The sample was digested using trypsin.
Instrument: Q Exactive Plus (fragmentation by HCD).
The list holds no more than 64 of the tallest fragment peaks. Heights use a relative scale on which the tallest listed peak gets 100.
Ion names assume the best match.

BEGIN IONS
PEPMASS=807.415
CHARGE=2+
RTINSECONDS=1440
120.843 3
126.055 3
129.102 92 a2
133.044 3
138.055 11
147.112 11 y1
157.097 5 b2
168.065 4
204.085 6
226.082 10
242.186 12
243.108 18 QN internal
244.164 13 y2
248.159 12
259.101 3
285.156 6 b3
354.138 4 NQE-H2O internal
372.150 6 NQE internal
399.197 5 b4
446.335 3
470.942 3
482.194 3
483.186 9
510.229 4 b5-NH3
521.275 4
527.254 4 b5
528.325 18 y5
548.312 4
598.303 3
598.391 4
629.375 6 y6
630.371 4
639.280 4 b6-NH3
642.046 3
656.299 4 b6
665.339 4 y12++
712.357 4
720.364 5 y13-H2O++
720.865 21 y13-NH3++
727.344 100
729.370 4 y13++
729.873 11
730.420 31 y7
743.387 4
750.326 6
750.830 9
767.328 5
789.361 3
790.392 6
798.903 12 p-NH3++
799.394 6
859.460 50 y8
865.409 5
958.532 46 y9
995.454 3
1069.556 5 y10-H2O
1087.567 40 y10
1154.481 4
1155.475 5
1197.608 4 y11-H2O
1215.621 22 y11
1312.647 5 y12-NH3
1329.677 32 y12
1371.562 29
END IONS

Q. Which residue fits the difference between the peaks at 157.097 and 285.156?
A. The interval measures 128.059 and matches glutamine (Q), residue mass 128.059.

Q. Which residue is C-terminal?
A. Lysine (K).

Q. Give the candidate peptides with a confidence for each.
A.
1. GVQNQEVETTGARPK (99%)

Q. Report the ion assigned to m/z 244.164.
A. The ion y2 accounts for m/z 244.164: the last 2 residues (PK), charge 1+.

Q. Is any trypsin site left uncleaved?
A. The peptide contains none.